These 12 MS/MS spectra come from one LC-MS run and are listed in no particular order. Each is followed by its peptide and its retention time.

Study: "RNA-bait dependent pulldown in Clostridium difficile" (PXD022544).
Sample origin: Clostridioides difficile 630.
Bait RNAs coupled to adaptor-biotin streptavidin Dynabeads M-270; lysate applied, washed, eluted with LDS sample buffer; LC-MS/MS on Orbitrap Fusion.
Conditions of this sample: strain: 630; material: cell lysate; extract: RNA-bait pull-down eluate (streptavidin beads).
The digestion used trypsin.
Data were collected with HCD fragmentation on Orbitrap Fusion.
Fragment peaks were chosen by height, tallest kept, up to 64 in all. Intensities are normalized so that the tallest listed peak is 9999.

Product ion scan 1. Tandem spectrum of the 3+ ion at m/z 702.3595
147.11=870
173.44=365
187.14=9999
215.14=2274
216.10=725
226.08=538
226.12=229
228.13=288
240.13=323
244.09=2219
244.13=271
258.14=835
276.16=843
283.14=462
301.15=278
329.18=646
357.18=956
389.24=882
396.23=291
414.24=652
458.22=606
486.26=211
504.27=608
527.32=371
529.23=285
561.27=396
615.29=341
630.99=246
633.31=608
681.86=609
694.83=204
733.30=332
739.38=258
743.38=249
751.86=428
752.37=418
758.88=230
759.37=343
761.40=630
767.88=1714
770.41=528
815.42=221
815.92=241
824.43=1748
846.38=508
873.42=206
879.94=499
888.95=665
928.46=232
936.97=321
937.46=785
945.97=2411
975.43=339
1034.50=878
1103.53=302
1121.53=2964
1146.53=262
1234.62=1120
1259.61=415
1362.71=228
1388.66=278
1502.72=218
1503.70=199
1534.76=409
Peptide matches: {"TLNELGDKISSGEKEDIEK": "99%"}
Ion assignments: y1 147.11; a2 187.14; b2 215.14; int NE-CO 216.10; int NE-H2O 226.08; int LN 228.13; int NE 244.09; int DK 244.13; y2-H2O 258.14; y2 276.16; int GDK 301.15; b3 329.18; int LNE 357.18; y3 389.24; b4 458.22; y4-H2O 486.26; y4 504.27; y10++ 561.27; y5-H2O 615.29; y17+++ 630.99; y5 633.31; y12++ 681.86; y13++ 739.38; y14-H2O++ 758.88; y14-NH3++ 759.37; y6 761.40; y14++ 767.88; y15-H2O++ 815.42; y15-NH3++ 815.92; y15++ 824.43; y7-NH3 873.42; y16-H2O++ 879.94; y16++ 888.95; y17-H2O++ 936.97; y17-NH3++ 937.46; y17++ 945.97; y9 1034.50; y10-H2O 1103.53; y10 1121.53; y11 1234.62; y12 1362.71; y14 1534.76
Eluted at 23.3 min

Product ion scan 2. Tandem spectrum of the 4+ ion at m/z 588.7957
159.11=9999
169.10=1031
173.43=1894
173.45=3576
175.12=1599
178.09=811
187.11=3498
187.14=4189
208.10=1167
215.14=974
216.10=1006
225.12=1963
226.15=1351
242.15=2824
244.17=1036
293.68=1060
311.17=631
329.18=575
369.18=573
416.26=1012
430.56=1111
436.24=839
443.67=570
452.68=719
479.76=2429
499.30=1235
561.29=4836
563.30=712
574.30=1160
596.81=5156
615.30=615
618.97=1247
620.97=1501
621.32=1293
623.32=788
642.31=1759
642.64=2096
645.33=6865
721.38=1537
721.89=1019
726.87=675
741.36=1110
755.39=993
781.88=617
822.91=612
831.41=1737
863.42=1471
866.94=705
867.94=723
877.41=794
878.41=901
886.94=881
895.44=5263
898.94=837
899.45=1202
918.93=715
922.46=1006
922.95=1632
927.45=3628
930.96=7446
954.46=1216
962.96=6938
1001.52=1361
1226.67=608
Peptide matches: {"LQSVAGAYWRGDENNKM[Oxidation]LQR": "99%"}
Ion assignments: y1 175.12; b2-NH3 225.12; b2 242.15; b3-H2O 311.17; b3 329.18; y3 416.26; y4-CH4SO 499.30; y4 563.30; y16+++ 642.31; y12++ 781.88; y13-CH4SO++ 831.41; y13++ 863.42; b16-NH3++ 886.94; b16++ 895.44; y14++ 898.94; y14++ iso1 899.45; y15-NH3++ 918.93; y15++ 927.45; y16-CH4SO++ 930.96; y16-NH3++ 954.46; y16++ 962.96
Eluted at 23.5 min

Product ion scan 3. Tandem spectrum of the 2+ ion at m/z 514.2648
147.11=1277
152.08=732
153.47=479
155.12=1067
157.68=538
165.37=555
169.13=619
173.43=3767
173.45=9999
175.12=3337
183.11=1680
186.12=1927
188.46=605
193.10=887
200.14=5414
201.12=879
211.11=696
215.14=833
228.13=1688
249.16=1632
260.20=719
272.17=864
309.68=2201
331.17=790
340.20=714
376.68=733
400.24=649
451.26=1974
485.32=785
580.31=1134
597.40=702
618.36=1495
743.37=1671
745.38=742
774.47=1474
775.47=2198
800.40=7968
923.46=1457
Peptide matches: {"NLGYEYLR": "99%"}
Ion assignments: y1 175.12; a2 200.14; b2-NH3 211.11; b2 228.13; y3 451.26; y4 580.31; y5 743.37; y6 800.40
Eluted at 27.2 min

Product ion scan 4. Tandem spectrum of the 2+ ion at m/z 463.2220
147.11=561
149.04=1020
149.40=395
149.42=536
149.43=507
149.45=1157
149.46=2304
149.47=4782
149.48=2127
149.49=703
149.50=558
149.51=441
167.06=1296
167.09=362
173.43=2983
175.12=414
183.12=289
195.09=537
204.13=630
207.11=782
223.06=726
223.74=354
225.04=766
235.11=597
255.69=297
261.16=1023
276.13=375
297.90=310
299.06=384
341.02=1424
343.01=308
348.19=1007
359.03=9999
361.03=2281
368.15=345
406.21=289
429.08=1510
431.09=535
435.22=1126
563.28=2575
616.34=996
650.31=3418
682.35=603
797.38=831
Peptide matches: {"GAFSGASSGGK": "99%"}
Ion assignments: y1 147.11; y2 204.13; y3 261.16; b3 276.13; y4 348.19; y5 435.22; y7 563.28; y8 650.31; y9 797.38
Eluted at 17.1 min

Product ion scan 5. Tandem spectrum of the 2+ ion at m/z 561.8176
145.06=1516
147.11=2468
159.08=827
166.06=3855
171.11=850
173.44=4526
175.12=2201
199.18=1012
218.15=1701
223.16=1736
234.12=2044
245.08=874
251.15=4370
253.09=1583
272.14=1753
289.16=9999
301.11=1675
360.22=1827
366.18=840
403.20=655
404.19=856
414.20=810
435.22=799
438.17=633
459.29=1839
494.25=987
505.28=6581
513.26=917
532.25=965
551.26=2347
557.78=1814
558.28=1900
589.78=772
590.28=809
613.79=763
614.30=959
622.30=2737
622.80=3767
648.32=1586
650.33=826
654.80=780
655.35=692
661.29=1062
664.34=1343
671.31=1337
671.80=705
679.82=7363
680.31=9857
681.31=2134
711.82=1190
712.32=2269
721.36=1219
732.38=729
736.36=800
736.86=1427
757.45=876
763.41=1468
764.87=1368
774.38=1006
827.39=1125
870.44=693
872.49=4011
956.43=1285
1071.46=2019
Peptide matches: {"IHDNAIVAAAK": "99%"}
Ion assignments: y1 147.11; y2 218.15; a2 223.16; b2 251.15; int DNA 301.11; y4 360.22; b3 366.18; int DNAI 414.20; int HDNA 438.17; y5 459.29; y10++ 505.28; b5 551.26; b6 664.34; y8 757.45; b7 763.41; y9 872.49
Eluted at 20.1 min

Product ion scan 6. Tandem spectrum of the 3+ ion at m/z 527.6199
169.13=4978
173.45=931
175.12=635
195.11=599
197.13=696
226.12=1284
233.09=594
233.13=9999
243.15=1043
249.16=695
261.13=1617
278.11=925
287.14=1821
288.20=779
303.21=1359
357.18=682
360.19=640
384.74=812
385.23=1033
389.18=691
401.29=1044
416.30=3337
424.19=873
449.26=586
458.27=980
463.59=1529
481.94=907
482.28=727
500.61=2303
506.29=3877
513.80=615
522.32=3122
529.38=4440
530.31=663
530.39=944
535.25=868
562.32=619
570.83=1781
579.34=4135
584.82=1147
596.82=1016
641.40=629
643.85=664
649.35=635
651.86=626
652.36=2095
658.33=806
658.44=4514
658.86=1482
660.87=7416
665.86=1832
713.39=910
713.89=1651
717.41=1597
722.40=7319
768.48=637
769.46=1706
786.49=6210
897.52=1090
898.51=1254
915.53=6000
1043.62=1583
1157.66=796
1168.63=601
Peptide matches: {"M[Oxidation]LYNKEQELLRK": "99%"}
Ion assignments: b2-CH4SO 197.13; a2 233.13; int NK 243.15; b2 261.13; int YN 278.11; y2 303.21; b3-CH4SO 360.19; y6-H2O++ 384.74; y6-NH3++ 385.23; b6-H2O++ 389.18; y3 416.30; b3 424.19; y7-H2O++ 449.26; y7++ 458.27; prec-CH4SO+++ 506.29; y8-NH3++ 513.80; y8++ 522.32; y4 529.38; int YNKE 535.25; y9-NH3++ 570.83; y9++ 579.34; y5-NH3 641.40; y10-H2O++ 651.86; y10-NH3++ 652.36; y10++ 660.87; y11++ 717.41; y6-H2O 768.48; y6-NH3 769.46; y6 786.49; y7-H2O 897.52; y7 915.53; y8 1043.62; y9 1157.66
Eluted at 21.3 min

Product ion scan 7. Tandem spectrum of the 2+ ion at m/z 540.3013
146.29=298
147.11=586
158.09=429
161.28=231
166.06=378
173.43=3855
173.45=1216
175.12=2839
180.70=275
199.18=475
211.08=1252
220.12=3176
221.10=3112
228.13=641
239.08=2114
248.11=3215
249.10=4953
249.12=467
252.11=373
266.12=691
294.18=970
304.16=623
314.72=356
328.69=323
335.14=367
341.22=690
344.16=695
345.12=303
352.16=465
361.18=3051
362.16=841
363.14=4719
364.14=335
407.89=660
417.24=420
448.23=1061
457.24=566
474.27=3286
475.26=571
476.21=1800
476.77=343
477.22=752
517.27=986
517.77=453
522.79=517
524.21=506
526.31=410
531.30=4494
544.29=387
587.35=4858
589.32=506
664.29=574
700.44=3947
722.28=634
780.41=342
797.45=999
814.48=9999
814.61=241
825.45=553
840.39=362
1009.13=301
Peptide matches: {"QHNLLIGER": "99%"}
Ion assignments: y1-NH3 158.09; y1 175.12; int NL 228.13; b2-H2O 248.11; b2-NH3 249.10; b2 266.12; y5++ 294.18; y2 304.16; int NLL 341.22; y3-NH3 344.16; y3 361.18; b3-H2O 362.16; b3-NH3 363.14; y4-NH3 457.24; y4 474.27; prec-H2O++ 531.30; y5 587.35; b5-NH3 589.32; y6 700.44; y7-NH3 797.45; y7 814.48
Eluted at 22.7 min

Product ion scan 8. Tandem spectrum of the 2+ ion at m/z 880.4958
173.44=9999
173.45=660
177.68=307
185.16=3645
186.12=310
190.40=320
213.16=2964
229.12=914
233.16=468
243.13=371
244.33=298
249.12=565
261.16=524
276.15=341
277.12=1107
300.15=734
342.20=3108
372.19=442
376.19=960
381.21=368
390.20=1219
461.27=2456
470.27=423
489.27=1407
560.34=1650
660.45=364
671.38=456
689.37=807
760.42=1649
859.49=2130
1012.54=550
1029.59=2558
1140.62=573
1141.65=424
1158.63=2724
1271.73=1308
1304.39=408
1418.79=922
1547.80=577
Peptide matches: {"IVEFIEGIVAEVGKEK": "99%"}
Ion assignments: a2 185.16; int GK 186.12; b2 213.16; int VE 229.12; int IE 243.13; int EF-CO 249.12; y2 276.15; int EF 277.12; int IEG 300.15; b3 342.20; int EFI-H2O 372.19; int VEF 376.19; int EFI 390.20; y4 461.27; b4 489.27; y5 560.34; y6-H2O 671.38; y6 689.37; y7 760.42; y8 859.49; y10 1029.59; y11-H2O 1140.62; y11 1158.63; y12 1271.73; y13 1418.79; y14 1547.80
Eluted at 36.4 min

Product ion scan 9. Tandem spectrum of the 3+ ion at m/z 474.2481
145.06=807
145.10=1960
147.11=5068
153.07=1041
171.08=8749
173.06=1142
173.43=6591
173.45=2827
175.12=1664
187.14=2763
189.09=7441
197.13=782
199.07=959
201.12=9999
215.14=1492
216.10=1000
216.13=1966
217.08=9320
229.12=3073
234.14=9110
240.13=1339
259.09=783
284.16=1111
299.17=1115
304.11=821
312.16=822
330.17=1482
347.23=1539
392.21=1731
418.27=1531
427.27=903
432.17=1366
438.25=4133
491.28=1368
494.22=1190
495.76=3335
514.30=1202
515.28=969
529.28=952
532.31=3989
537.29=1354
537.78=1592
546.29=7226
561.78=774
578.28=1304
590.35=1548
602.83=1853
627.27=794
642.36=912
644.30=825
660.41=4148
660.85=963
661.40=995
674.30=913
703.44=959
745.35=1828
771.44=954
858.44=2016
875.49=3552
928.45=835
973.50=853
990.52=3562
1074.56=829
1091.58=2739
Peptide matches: {"TDITDSQKNALSK": "99%"}
Ion assignments: y1 147.11; int IT-CO 187.14; a2 189.09; int IT-H2O 197.13; b2-H2O 199.07; y4-NH3++ 201.12; int IT 215.14; int SQ 216.10; y2-H2O 216.13; b2 217.08; int DI 229.12; y2 234.14; int NAL 299.17; int TDS 304.11; b3-H2O 312.16; b3 330.17; y3 347.23; y4 418.27; int KNAL 427.27; int TDSQ 432.17; y8++ 438.25; y9++ 495.76; y5-H2O 514.30; y5-NH3 515.28; y5 532.31; y10-H2O++ 537.29; y10-NH3++ 537.78; y10++ 546.29; y11++ 602.83; y6 660.41; y7-NH3 771.44; y8 875.49; y9-NH3 973.50; y9 990.52; y10 1091.58
Eluted at 19.1 min

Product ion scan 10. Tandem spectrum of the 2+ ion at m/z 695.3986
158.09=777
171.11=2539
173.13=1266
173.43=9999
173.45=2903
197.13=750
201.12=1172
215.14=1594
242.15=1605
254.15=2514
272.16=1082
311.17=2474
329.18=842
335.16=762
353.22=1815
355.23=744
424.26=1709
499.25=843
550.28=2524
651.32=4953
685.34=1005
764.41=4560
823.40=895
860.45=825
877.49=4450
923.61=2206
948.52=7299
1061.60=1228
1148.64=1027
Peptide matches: {"GLASIALLTGNFGR": "99%"}
Ion assignments: y1-NH3 158.09; b2 171.11; int SI-CO 173.13; int LT-H2O 197.13; int SI 201.12; int LT 215.14; b3 242.15; int LAS-H2O 254.15; int LAS 272.16; b4-H2O 311.17; b4 329.18; b5-H2O 424.26; y5 550.28; y6 651.32; y7 764.41; y8-NH3 860.45; y8 877.49; y9 948.52; y10 1061.60; y11 1148.64
Eluted at 36.1 min

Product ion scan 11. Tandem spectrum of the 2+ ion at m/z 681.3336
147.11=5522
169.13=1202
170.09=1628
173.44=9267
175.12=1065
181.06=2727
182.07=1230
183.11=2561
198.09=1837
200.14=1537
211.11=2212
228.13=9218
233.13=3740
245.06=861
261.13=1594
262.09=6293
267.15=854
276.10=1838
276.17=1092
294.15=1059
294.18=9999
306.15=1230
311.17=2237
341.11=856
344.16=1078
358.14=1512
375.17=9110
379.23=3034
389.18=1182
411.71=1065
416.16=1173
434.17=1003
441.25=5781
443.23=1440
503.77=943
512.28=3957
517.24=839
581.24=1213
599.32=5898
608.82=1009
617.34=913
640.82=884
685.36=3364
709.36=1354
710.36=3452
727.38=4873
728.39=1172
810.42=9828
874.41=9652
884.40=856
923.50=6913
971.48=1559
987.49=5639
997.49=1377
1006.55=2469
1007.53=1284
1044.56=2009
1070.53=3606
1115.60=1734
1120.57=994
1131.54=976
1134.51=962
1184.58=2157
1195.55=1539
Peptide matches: {"INM[Oxidation]IM[Oxidation]QSAFFK": "99%"}
Ion assignments: y1 147.11; a2 200.14; b2-NH3 211.11; b2 228.13; int M[Oxidation]I-CO 233.13; int M[Oxidation]I 261.13; int NM[Oxidation] 262.09; int M[Oxidation]Q 276.10; y2-H2O 276.17; y2 294.18; int SAF 306.15; b3-CH4SO 311.17; b3-NH3 358.14; b3 375.17; int IM[Oxidation]Q 389.18; int M[Oxidation]QSA 434.17; y3 441.25; y4 512.28; y5 599.32; y6-H2O 709.36; y6-NH3 710.36; y6 727.38; y7-CH4SO 810.42; y7 874.41; y8-CH4SO 923.50; y8 987.49; y9-CH4SO 1070.53
Eluted at 28.7 min

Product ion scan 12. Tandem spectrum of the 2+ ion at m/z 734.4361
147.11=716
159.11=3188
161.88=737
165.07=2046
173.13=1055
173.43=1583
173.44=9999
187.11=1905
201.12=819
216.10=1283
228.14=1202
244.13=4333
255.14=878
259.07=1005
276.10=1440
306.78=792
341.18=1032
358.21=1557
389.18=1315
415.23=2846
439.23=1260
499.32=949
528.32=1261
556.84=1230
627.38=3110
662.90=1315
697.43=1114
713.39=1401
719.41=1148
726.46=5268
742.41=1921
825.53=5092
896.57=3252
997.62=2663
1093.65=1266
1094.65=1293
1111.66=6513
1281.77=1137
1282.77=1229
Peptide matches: {"SVGINTAVVQVRPK": "99%"}
Ion assignments: y1 147.11; a2 159.11; b2 187.11; int NT 216.10; int IN 228.14; b3 244.13; y6 726.46; b8 742.41; y7 825.53; y8 896.57; y9 997.62; y10-H2O 1093.65; y10-NH3 1094.65; y10 1111.66; y12 1281.77; y12 iso1 1282.77
Eluted at 24.7 min